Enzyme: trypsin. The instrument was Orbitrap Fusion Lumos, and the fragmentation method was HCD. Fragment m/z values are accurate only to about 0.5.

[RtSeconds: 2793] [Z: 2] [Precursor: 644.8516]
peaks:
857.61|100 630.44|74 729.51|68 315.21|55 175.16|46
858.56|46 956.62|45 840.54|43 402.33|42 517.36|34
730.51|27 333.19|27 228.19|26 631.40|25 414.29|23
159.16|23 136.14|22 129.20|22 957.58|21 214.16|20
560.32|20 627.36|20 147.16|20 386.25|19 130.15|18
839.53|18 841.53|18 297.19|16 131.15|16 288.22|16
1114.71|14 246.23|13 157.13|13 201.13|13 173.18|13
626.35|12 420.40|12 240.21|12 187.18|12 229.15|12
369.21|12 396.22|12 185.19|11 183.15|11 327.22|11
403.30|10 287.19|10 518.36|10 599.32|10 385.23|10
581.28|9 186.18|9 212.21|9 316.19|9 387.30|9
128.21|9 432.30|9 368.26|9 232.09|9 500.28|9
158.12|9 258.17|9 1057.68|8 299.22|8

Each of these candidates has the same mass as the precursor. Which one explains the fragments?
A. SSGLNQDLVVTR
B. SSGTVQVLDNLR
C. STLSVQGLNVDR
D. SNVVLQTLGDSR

SSGTVQVLDNLR, option B. Series b and y, matched ions: 4 for A, 14 for B, 2 for C and 2 for D.

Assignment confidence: very high
Marked peaks:
288.22: y2
402.33: y3
517.36: y4
630.44: y5
729.51: y6
857.61: y7
956.62: y8
1057.68: y9
1114.71: y10
232.09: b3
333.19: b4
432.30: b5
560.32: b6
500.28: y4-NH3
839.53: y7-H2O
840.54: y7-NH3
157.13: b2-H2O
214.16: b3-H2O
315.21: b4-H2O
414.29: b5-H2O
147.16: a2
175.16: y1 or b2
403.30: y3 13C
518.36: y4 13C
631.40: y5 13C
730.51: y6 13C
841.53: y7-NH3 13C
858.56: y7 13C
957.58: y8 13C